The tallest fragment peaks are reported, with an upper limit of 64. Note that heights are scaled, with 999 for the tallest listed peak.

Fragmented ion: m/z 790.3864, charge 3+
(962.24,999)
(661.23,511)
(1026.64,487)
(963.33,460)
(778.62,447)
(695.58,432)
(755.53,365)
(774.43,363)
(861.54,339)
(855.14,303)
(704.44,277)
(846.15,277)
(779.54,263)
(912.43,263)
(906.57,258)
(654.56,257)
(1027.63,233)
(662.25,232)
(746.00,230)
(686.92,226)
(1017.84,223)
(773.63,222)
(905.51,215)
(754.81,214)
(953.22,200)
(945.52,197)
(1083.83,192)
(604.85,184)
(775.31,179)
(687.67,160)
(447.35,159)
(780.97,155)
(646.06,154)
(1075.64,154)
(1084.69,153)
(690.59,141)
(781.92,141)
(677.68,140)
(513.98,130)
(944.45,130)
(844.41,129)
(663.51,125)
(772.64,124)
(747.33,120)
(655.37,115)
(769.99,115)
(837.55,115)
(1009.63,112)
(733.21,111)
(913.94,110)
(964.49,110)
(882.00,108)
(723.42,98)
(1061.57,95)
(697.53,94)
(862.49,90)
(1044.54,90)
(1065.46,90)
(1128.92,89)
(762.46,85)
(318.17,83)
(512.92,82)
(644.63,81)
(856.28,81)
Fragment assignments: 962.24 (b19^2 or y9), 661.23 (y6), 1026.64 (b20^2), 695.58 (b14-H2O^2), 774.43 (y7), 861.54 (y8), 855.14 (b17^2), 912.43 (b18^2), 662.25 (y6 13C), 754.81 (b15^2), 945.52 (b10 or y9-NH3), 1083.83 (b21^2), 775.31 (y7 13C), 447.35 (y4), 944.45 (y9-H2O), 844.41 (y8-NH3), 663.51 (y12^2), 1061.57 (y10), 862.49 (y8 13C), 1044.54 (b11 or y10-NH3), 318.17 (y3)
Top hit: GGDNKTDLGSVYTVTSLDVENGK
Estimated confidence: 99%
Theoretical neutral mass: 2368.1394 Da
Cleavages seen: 9 of 22

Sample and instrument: The study's record names Bathymodiolus thermophilus and Bathymodiolus azoricus. Recorded for this sample: material: gill tissue. The proteins underwent trypsin digestion. Fragment tolerance: 0.5 m/z.